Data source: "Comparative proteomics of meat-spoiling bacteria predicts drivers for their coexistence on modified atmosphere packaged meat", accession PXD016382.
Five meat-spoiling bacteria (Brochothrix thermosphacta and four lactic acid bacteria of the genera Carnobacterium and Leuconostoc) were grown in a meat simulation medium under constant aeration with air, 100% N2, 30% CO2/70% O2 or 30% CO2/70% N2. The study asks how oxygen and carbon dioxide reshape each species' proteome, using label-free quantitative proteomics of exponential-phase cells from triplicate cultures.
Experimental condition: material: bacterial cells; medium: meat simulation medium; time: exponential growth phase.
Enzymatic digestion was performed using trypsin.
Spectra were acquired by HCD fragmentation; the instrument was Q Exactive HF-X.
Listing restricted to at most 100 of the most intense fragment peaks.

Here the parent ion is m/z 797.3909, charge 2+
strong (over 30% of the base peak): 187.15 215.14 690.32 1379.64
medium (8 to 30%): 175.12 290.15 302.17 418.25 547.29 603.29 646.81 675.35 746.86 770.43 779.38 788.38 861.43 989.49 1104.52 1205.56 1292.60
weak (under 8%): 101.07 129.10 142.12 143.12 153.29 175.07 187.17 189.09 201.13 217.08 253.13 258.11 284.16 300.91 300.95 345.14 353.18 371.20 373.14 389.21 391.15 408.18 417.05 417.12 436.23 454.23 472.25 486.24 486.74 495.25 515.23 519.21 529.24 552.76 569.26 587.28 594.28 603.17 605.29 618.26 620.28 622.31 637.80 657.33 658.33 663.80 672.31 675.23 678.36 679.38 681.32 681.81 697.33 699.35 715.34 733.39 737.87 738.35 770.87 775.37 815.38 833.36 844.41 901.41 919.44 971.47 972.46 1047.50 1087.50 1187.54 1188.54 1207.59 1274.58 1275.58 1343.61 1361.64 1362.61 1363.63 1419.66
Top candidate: TLSSTDQWQEKDR (0.99)
PTMs: none
Elemental formula: C66H104N20O26
Precursor error: +15.2 ppm
Backbone bonds with an ion: 12 of 12
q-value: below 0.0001
Precursor neutral mass: 1592.767 Da
Residues the ladder does not order: none
Assignments: Imm-Q 101.07; SS internal 175.07; y1 175.12; a2 187.15; ST internal 189.09; LS internal 201.13; b2 215.14; TD internal 217.08; QE internal 258.11; b3-H2O 284.16; y2 290.15; b3 302.17; TDQ internal 345.14; b4-H2O 371.20; b4 389.21; SSTD internal 391.15; y3 418.25; b5-H2O 472.25; y7-H2O^2 486.24; y7-NH3^2 486.74; y7^2 495.25; y4 547.29; y8^2 552.76; b6-H2O 587.28; y9-H2O^2 594.28; y9^2 603.29; b6 605.29; y10-H2O^2 637.80; y10^2 646.81; y5-NH3 658.33; y5 675.35; y11-H2O^2 681.32; y11-NH3^2 681.81; y11^2 690.32; b7-H2O 715.34; y12-H2O^2 737.87; y12-NH3^2 738.35; y12^2 746.86; parent-H2O^2 788.38; y6-NH3 844.41; y6 861.43; b8-H2O 901.41; y7-NH3 972.46; y7 989.49; y8-NH3 1087.50; y8 1104.52; y9-NH3 1188.54; y9 1205.56; y10-NH3 1275.58; y10 1292.60; y11-NH3 1362.61; y11 1379.64; b12 1419.66